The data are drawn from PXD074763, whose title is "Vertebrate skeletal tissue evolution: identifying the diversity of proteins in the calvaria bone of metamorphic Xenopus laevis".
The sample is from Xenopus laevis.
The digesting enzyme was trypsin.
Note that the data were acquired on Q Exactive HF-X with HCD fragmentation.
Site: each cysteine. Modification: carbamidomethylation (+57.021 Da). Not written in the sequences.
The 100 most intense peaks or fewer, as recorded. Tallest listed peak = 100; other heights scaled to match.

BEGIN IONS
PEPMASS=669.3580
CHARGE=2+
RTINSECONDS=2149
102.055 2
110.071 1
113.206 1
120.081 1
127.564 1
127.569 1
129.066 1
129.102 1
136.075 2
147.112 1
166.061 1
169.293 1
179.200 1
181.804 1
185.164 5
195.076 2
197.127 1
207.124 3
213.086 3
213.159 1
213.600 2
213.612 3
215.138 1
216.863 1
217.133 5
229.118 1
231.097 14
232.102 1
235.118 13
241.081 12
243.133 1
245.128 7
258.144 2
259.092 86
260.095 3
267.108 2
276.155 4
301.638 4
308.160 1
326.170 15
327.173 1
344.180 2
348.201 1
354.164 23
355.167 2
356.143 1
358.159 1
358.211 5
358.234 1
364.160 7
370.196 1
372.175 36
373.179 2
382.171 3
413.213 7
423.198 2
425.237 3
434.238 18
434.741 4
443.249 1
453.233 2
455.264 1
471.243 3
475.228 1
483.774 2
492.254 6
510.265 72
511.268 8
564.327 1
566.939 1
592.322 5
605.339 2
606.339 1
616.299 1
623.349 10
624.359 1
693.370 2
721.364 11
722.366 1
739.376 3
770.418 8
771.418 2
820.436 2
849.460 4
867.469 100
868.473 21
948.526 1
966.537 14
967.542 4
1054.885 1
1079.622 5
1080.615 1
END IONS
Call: EEIVPFLPHEK (confidence 0.99)
Modified residues: none; Molecular formula: C63H96N14O18; Theoretical neutral mass: 1336.7027 Da; Precursor mass error: -0.9 ppm; Bond coverage: 9 of 10; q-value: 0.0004; Observed mass: 1336.701 Da; Residues the ladder does not order: none
Peaks accounted for:
ion	m/z
a1	102.055
imm H	110.071
imm F	120.081
y1-H2O	129.102
y1	147.112
int(IV-CO)	185.164
int(VP)	197.127
int(PH-CO)	207.124
int(IV)	213.159
int(EI-CO)	215.138
int(PF-CO)	217.133
a2	231.097
a2+i	232.102
int(PH)	235.118
b2-H2O	241.081
int(EI)	243.133
int(PF)	245.128
y2-H2O	258.144
b2	259.092
b2+i	260.095
int(HE)	267.108
y2	276.155
a3	344.180
int(LPH)	348.201
b3-H2O	354.164
b3-H2O+i	355.167
int(PFL)	358.211
int(PHE)	364.160
b3	372.175
b3+i	373.179
y3	413.213
y7-H2O^2	425.237
y7^2	434.238
y7^2+i	434.741
a4	443.249
b4-H2O	453.233
int(PFLP)	455.264
b4	471.243
y8^2	483.774
y4-H2O	492.254
y4	510.265
y4+i	511.268
int(PFLPH)	592.322
y5-H2O	605.339
y5-H2O+i	606.339
y5	623.349
int(PFLPHE)	721.364
int(PFLPHE)+i	722.366
y6	770.418
y6+i	771.418
y7-H2O	849.460
y7	867.469
y7+i	868.473
y8-H2O	948.526
y8	966.537
y8+i	967.542
y9	1079.622